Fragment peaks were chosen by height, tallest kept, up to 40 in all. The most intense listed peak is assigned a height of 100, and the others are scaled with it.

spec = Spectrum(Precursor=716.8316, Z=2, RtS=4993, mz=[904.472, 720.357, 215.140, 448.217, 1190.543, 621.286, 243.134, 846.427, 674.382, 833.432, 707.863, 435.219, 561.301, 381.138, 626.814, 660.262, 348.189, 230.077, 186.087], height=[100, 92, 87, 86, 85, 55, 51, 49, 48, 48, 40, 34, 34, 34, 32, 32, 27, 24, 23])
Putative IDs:
* LENDDGDLLSEGR (90%)
Modified residues: none; Molecular formula: C57H93N17O26; Precursor error: +0.6 ppm; Intensity explained: 47%; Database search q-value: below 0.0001; Protein match: Filamentous haemagglutinin FhaB/tRNA nuclease CdiA-like TPS domain-containing protein (PA2462, Q9I120); Organism: Pseudomonas aeruginosa; Precursor neutral mass: 1431.649 Da
Fragment matches:
215.140 → a2
230.077 → internal ND
243.134 → b2
448.217 → y4
561.301 → y5
674.382 → y6
846.427 → y8
1190.543 → y11

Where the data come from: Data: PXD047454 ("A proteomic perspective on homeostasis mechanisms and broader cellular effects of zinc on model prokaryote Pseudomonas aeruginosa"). Sampled organism(s): Pseudomonas aeruginosa PAO1. The digest was prepared with trypsin. Data acquired on Q Exactive.